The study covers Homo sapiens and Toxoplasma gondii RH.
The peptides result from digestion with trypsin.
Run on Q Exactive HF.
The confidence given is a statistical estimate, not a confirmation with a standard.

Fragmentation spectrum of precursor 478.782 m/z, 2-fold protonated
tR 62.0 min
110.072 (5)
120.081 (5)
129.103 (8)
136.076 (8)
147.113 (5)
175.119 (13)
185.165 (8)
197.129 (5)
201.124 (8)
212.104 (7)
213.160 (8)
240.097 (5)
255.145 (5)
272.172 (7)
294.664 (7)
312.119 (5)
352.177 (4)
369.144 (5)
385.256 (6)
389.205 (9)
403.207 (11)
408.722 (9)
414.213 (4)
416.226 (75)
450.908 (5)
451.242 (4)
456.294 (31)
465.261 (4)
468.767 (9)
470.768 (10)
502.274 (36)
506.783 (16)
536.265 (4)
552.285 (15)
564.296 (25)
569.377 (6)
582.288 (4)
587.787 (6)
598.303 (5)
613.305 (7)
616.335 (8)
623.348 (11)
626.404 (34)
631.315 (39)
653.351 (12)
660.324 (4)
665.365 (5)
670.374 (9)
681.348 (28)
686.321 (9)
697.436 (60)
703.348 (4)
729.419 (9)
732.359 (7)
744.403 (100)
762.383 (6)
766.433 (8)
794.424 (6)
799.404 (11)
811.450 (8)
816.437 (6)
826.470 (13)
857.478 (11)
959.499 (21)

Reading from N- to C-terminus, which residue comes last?
Arginine (R).

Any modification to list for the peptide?
None.

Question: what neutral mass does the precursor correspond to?
Subtract 1.00728 from the m/z and multiply the result by 2: 955.549 Da.

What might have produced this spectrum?
1. VLLEVGGNR, 99%

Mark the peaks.
744.403: y7, 631.315: y6, 502.274: y5, 175.119: y1, 857.478: y8, 403.207: y4, 185.165: a2, 213.160: b2, 613.305: y6-H2O

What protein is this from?
Uncharacterized protein (BN1205_046600, B9PUI7, Toxoplasma gondii), residues 287 to 295.